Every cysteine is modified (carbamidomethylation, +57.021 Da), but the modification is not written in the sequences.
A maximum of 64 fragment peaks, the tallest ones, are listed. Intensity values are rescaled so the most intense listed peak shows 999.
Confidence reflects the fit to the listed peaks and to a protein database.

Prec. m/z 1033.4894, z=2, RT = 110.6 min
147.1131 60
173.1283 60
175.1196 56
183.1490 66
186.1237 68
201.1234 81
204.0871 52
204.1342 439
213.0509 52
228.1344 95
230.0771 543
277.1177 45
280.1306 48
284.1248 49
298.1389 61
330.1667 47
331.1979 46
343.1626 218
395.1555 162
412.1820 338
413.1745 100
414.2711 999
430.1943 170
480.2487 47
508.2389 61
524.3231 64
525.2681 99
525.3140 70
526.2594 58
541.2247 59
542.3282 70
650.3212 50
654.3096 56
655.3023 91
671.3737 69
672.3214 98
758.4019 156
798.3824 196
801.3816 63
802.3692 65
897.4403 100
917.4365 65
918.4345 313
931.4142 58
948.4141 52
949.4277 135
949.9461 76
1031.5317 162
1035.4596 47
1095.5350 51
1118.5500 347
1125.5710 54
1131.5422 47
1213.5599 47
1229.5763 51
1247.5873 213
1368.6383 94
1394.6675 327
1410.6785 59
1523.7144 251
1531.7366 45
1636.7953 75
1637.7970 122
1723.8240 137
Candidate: DNLSLEFESLCSEQPIGK (near certain, 99%)
Calculated monoisotopic mass: 2064.9674 Da
Error: -1.5 ppm
Explained intensity: 75%
Cleavages seen: 15 of 17
Measured neutral mass: 2064.964 Da
Order not fixed by the main ion series: D1-N2, P15-I16
Assigned peaks:
147.1131 60 y1+
173.1283 60 LS-CO internal
175.1196 56 ?
183.1490 66 ?
186.1237 68 y2-H2O+
201.1234 81 LS internal
204.0871 52 ?
204.1342 439 y2+
213.0509 52 b2-NH3+
228.1344 95 NL internal
230.0771 543 b2+
277.1177 45 EF internal
280.1306 48 ?
284.1248 49 ?
298.1389 61 ?
330.1667 47 SLE internal
331.1979 46 ?
343.1626 218 b3+
395.1555 162 ?
412.1820 338 b4-H2O+
413.1745 100 ?
414.2711 999 y4+
430.1943 170 b4+
480.2487 47 ?
508.2389 61 ?
524.3231 64 ?
525.2681 99 b5-H2O+
525.3140 70 ?
526.2594 58 b5-NH3+
541.2247 59 ?
542.3282 70 y5+
650.3212 50 ?
654.3096 56 b6-H2O+
655.3023 91 b6-NH3+
671.3737 69 y6+
672.3214 98 b6+
758.4019 156 y7+
798.3824 196 ?
801.3816 63 b7-H2O+
802.3692 65 b7-NH3+
897.4403 100 ?
917.4365 65 ?
918.4345 313 y8+
931.4142 58 b8-NH3+
948.4141 52 ?
949.4277 135 ?
949.9461 76 ?
1031.5317 162 y9+
1035.4596 47 b9+
1095.5350 51 ?
1118.5500 347 y10+
1125.5710 54 ?
1131.5422 47 ?
1213.5599 47 ?
1229.5763 51 y11-H2O+
1247.5873 213 y11+
1368.6383 94 ?
1394.6675 327 y12+
1410.6785 59 ?
1523.7144 251 y13+
1531.7366 45 ?
1636.7953 75 y14+
1637.7970 122 y14+ isotope
1723.8240 137 y15+

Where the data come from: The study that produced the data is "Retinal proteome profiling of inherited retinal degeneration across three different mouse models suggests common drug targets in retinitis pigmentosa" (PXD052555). The sample originates from Mus musculus. Conditions of this sample: material: retina; genotype: wild type; health: healthy; time: postnatal day 38; setting: dark rearing to postnatal day 28, then cyclic light rearing for 9 days; sex: female. The protease here was trypsin. The spectra come from Q Exactive, and fragmentation was by HCD.